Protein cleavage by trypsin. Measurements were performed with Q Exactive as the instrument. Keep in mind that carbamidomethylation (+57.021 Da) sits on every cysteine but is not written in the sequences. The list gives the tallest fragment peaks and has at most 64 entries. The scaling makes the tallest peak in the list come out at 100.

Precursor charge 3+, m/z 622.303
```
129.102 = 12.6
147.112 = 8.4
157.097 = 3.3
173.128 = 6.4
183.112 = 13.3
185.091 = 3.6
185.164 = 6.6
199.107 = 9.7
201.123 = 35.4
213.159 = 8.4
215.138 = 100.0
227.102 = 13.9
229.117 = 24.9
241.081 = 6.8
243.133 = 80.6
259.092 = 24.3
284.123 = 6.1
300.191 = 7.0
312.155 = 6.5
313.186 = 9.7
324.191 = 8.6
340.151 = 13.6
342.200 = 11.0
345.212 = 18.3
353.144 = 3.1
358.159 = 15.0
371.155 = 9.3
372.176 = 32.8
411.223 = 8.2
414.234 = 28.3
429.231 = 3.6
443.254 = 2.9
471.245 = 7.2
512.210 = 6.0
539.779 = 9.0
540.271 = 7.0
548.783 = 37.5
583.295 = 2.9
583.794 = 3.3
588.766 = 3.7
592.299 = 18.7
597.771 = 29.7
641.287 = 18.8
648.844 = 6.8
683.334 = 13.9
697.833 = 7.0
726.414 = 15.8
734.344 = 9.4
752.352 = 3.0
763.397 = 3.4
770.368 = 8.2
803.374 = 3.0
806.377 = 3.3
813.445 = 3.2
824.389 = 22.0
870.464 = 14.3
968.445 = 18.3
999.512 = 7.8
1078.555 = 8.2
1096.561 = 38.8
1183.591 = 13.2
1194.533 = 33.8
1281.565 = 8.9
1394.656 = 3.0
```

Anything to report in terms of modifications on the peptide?
Reportable modification: yes; phosphorylation on S14.

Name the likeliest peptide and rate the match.
IEEVLSPEGSPSKS[Phospho]PTK (98%)

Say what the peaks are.
215.138 = a2; 243.133 = b2; 1096.561 = y11-H3PO4; 548.783 = y11-H3PO4++; 201.123 = int LS; 1194.533 = y11; 372.176 = b3; 597.771 = y11++; 414.234 = y4-H3PO4; 229.117 = int EV; 259.092 = int EE; 824.389 = y7; 641.287 = y12++; 592.299 = y12-H3PO4++; 345.212 = y3; 968.445 = y9; 726.414 = y7-H3PO4; 358.159 = int EEV; 870.464 = y9-H3PO4; 227.102 = int PE; 340.151 = int EEV-H2O; 183.112 = int LS-H2O; 1183.591 = y12-H3PO4; 129.102 = y1-H2O; 342.200 = int EVL; 199.107 = int PT; 313.186 = int PSK; 371.155 = int SPEG; 1281.565 = y12; 324.191 = int EVL-H2O; 213.159 = int VL; 147.112 = y1; 999.512 = y10-H3PO4; 471.245 = b4; 300.191 = int VLS; 697.833 = y13++; 648.844 = y13-H3PO4++; 241.081 = int EE-H2O; 185.164 = int VL-CO; 173.128 = int LS-CO; 284.123 = int PEG; 512.210 = y4; 588.766 = y11-H2O++; 185.091 = int SP; 429.231 = int EVLS; 806.377 = y7-H2O; 157.097 = int SP-CO; 813.445 = y8-H3PO4; 803.374 = y15-NH3++; 1394.656 = y13